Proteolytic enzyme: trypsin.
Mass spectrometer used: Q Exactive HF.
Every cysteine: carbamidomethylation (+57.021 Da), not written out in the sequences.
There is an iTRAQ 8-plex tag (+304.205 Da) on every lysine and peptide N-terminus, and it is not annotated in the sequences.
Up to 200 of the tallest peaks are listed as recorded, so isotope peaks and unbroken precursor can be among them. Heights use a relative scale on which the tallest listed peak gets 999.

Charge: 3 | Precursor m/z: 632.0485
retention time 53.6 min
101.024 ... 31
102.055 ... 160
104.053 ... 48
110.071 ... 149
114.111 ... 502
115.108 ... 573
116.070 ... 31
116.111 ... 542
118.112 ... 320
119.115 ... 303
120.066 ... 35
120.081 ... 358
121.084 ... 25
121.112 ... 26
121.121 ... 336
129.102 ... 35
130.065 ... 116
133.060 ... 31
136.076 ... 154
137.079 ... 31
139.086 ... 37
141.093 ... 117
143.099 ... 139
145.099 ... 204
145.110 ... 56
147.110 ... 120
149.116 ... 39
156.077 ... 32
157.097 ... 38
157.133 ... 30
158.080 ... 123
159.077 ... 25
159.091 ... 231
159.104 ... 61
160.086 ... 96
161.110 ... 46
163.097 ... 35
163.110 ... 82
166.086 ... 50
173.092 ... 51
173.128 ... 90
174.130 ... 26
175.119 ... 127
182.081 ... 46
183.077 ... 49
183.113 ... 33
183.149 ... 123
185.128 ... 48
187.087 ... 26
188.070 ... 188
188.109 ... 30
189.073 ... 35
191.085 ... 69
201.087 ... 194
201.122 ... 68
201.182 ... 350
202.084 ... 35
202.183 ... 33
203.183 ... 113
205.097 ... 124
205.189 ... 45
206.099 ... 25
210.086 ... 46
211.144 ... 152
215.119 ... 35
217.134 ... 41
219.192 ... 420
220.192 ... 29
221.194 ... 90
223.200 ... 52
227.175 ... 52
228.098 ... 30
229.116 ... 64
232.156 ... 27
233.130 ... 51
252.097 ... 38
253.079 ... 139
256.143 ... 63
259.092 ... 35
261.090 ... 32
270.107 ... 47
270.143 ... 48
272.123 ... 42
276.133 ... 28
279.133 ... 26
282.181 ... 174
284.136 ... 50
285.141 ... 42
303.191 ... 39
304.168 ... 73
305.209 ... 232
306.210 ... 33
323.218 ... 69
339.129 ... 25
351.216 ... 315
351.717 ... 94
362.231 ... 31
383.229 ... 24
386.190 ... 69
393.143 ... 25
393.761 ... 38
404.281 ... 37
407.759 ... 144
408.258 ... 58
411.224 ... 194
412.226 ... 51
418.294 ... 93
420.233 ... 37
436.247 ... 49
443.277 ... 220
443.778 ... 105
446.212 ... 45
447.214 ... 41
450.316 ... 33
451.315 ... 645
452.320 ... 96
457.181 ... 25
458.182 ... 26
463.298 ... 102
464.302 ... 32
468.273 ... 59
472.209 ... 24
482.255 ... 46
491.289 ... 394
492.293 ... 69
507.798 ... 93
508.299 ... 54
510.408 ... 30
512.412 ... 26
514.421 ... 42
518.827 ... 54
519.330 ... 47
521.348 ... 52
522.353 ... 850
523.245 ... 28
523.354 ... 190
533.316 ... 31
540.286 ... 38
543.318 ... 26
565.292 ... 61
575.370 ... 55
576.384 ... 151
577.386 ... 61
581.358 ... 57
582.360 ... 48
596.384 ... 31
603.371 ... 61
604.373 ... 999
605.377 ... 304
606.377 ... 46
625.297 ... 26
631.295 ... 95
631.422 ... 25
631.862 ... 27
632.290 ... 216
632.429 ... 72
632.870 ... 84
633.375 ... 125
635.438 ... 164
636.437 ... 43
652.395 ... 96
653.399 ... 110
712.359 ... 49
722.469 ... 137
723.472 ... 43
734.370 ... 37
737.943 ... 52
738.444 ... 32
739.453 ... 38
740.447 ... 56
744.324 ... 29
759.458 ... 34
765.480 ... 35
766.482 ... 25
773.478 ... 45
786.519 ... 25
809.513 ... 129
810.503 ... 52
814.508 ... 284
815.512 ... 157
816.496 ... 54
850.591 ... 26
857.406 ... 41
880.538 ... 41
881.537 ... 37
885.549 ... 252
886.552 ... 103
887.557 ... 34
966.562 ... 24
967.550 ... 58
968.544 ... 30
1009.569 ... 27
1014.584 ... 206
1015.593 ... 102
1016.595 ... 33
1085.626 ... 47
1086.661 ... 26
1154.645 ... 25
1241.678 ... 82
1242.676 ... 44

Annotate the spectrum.
y1 +K 451.315, y2 +A 522.353, y3 +L 635.438, y4 +S 722.469, y6 +AS 880.538, y7 +E 1009.569, b1 +W 491.289, b2 +L 604.373, b4 +PL 814.508, b5 +A 885.549, b6 +E 1014.584, b7 +A 1085.626, b8-18 1154.645, b9-18 1241.678, a1 463.298, a2 576.384, a4 786.519, int AEA 272.123, int PLA 282.181, int PLAE 411.224, imm(E) 102.055, imm(W) 159.091, intact tag 305.209, reporter 114.111, reporter 115.108, reporter 116.111, reporter 118.112, reporter 119.115, reporter 121.112, reporter 121.121, intact tag 13C 306.210, int PLAE 13C 412.226, y1 13C 452.320, a1 13C 464.302, b1 13C 492.293, y2 13C 523.354, a2 13C 577.386, b2 13C 605.377, b2 13C2 606.377, y3 13C 636.437, y4 13C 723.472, b4 13C 815.512, y6 13C 881.537, b5 13C 886.552, b5 13C2 887.557, b6 13C 1015.593, b6 13C2 1016.595, b9-18 13C 1242.676

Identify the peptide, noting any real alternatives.
WLPLAEASSLAK (confidence 0.99)

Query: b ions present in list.
b1, b2, b4, b5, b6 and b7.